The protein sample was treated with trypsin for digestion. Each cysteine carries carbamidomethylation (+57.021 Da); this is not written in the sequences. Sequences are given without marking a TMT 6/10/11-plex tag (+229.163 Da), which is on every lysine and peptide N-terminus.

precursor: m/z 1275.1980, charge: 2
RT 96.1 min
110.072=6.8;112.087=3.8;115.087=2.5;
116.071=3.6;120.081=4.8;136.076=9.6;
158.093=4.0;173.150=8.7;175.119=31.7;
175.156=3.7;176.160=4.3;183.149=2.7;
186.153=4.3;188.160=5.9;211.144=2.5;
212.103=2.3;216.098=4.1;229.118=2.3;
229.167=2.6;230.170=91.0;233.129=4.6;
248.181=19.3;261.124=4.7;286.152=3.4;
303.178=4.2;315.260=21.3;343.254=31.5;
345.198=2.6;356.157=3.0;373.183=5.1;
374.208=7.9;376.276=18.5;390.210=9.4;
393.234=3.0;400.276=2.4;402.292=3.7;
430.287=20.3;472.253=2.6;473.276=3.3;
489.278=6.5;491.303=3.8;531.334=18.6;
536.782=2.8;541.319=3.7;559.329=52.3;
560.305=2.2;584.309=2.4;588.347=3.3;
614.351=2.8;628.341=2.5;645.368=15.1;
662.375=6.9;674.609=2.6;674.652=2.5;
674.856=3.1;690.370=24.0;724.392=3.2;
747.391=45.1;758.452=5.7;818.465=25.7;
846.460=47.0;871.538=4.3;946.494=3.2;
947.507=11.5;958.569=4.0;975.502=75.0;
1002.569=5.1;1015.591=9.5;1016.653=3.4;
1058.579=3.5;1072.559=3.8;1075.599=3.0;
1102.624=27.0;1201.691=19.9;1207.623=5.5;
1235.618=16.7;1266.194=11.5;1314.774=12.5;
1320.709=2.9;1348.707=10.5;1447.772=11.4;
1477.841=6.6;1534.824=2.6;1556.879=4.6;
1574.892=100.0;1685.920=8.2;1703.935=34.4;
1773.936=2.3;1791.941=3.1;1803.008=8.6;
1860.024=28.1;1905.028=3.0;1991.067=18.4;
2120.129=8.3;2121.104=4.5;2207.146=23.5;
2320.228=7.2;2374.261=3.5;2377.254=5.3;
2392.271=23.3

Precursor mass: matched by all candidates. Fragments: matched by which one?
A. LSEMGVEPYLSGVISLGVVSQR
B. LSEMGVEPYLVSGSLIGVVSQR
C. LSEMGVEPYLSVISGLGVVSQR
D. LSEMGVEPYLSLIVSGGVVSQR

Candidate B, LSEMGVEPYLVSGSLIGVVSQR.

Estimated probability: 99%
Annotation:
y15: 1574.89
cleaved tag: 230.17
b7: 975.50
b3: 559.33
b6: 846.46
b5: 747.39
y16: 1703.94
y1: 175.12
b1: 343.25
y18: 1860.02
y11: 1102.62
a6: 818.47
b4: 690.37
y21: 2207.15
a1: 315.26
b2: 430.29
y12: 1201.69
a3: 531.33
y19: 1991.07
b9: 1235.62
y6: 645.37
y13: 1314.77
prec-H2O^2+: 1266.19
a7: 947.51
b11: 1447.77
b10: 1348.71
immonium Y: 136.08
y10: 1015.59
y3: 390.21
y17: 1803.01
y16-H2O: 1685.92
internal PYL: 374.21
a4: 662.38
y14: 1477.84
y4: 489.28
y7: 758.45
a9: 1207.62
y3-NH3: 373.18
internal PY: 261.12
internal PY-CO: 233.13
y15-H2O: 1556.88
y8: 871.54
y2: 303.18
internal SQ: 216.10
y9: 958.57
y1-NH3: 158.09
immonium R-NH3: 112.09
b8: 1072.56
a2: 402.29
b3-H2O: 541.32
y2-NH3: 286.15
internal PYLV: 473.28
y5: 588.35
b15: 1791.94
b16: 1905.03
a10: 1320.71
y4-NH3: 472.25
y6-NH3: 628.34
internal VE: 229.12
b15-H2O: 1773.94
internal PYLVS: 560.31